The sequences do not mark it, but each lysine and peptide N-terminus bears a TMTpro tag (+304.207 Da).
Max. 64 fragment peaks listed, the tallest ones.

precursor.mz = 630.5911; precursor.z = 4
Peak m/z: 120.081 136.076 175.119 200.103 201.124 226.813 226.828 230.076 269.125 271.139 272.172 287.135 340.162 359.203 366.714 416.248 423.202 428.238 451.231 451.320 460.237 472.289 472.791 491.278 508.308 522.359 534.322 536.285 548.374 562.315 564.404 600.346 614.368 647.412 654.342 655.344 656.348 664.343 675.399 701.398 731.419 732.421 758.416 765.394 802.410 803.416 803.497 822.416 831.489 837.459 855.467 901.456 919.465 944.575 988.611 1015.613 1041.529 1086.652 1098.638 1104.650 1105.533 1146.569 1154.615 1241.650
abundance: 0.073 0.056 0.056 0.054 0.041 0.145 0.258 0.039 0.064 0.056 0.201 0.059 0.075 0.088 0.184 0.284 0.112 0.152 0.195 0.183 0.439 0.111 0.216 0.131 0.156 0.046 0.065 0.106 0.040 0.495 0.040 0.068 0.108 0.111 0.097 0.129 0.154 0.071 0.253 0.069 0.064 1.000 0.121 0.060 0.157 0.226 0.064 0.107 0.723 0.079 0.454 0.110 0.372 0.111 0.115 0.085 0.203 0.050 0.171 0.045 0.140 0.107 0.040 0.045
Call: GEAIGVIAAQSIGEPGTQLTM(ox)R (secure)
Calculated mass: 2518.3386 Da; Matched intensity: 64%; Precursor neutral mass: 2518.335 Da; Residues whose order the peaks leave open: G1-E2, Q10-I12, G13-E14, T20-M21
Assignments: {"y1": 175.119, "int. AQ": 200.103, "int. SI": 201.124, "int. AQS-H2O": 269.125, "int. AAQ": 271.139, "int. AQS": 287.135, "y3-CH4SO": 359.203, "y3": 423.202, "y8-CH4SO^2": 428.238, "y8-H2O^2": 451.231, "y8^2": 460.237, "y4-CH4SO": 472.289, "b2": 491.278, "a3": 534.322, "y4": 536.285, "b3": 562.315, "y5-CH4SO": 600.346, "y5": 664.343, "b4": 675.399, "y6-CH4SO": 701.398, "b5": 732.421, "y7-CH4SO": 758.416, "y6": 765.394, "a6": 803.497, "y7": 822.416, "b6": 831.489, "y8-CH4SO": 855.467, "y8-H2O": 901.456, "y8": 919.465, "b7": 944.575, "b8": 1015.613, "y10-CH4SO": 1041.529, "b9": 1086.652, "y10": 1105.533, "y11-CH4SO": 1154.615, "y12-CH4SO": 1241.650}

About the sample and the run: Digested with trypsin. Instrument used: Orbitrap Fusion Lumos.